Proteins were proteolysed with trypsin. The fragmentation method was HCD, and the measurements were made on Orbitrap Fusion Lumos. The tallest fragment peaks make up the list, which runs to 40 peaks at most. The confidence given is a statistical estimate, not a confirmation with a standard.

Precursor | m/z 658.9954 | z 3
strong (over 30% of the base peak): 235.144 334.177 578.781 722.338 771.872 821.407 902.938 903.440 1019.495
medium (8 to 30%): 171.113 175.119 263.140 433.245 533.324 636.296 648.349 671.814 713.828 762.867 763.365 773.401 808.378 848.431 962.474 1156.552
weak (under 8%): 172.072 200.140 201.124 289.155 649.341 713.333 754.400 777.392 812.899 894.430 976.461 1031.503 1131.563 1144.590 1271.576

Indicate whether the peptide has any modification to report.
The answer is no.

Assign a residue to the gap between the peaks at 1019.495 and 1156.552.
Difference 137.057, in line with histidine (H) (residue mass 137.059).

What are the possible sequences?
GIYVVTADHGNAEDMVKR [very high]

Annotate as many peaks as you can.
771.872 y14++ | 722.338 y13++ | 821.407 y15++ | 903.440 y16++ isotope | 578.781 y10++ | 1019.495 y9 | 902.938 y16++ | 334.177 b3 | 235.144 internal-YV-CO | 263.140 internal-YV | 175.119 y1 | 763.365 y14-NH3++ | 533.324 y4 | 671.814 y12++ | 1156.552 y10 | 762.867 y14-H2O++ | 636.296 y11++ | 171.113 b2 | 648.349 y5 | 962.474 y8 | 713.828 y13-NH3++ | 433.245 b4 | 848.431 y7 | 894.430 y16-NH3++ | 1271.576 y11 | 172.072 internal-GN | 713.333 y13-H2O++ | 777.392 y6 | 812.899 y15-NH3++ | 201.124 internal-VT

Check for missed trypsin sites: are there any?
Yes; the enzyme missed 1, after K17.